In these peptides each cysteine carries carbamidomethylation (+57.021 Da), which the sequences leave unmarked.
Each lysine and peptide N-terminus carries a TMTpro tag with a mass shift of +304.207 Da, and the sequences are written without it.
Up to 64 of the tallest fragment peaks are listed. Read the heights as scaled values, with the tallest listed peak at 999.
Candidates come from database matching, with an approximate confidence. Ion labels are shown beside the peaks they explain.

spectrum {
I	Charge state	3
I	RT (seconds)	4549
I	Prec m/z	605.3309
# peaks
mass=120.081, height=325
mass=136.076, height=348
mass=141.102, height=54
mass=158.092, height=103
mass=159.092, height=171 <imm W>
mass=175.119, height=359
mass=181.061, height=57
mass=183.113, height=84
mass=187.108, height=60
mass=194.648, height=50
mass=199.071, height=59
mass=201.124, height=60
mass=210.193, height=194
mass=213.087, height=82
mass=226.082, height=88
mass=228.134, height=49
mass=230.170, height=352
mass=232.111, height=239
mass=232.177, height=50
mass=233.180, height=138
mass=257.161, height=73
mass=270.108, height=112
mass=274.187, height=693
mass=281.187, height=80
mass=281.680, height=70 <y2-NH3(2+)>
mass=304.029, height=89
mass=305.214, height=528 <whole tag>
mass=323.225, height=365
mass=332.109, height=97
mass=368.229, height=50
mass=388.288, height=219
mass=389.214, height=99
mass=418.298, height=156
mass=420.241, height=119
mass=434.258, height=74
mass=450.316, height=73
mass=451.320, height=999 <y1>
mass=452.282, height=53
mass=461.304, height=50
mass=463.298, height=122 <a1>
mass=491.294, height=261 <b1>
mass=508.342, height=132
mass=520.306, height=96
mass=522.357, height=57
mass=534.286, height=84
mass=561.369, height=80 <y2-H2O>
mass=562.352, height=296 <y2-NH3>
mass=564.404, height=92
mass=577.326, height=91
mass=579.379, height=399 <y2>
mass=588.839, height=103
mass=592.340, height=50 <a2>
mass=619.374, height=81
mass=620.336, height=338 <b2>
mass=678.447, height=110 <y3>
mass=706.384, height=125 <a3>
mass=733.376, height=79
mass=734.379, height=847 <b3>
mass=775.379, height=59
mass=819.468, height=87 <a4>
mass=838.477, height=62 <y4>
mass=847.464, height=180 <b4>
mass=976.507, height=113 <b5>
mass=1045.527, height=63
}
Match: WENLECVQK
Match confidence: 0.99
PTMs: only the fixed ones | Explained intensity: 44% | From protein: Macrophage mannose receptor 1 (Mrc1, D3ZD31) | Measured neutral mass: 1812.971 Da

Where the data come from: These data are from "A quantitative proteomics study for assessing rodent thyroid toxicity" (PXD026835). Sample origin: Rattus norvegicus. Conditions of this sample: strain: Wistar (RjHan:WI), male; material: liver; fraction: 2. Digestion was done with trypsin. The instrument was Q Exactive HF, and the fragmentation method was HCD.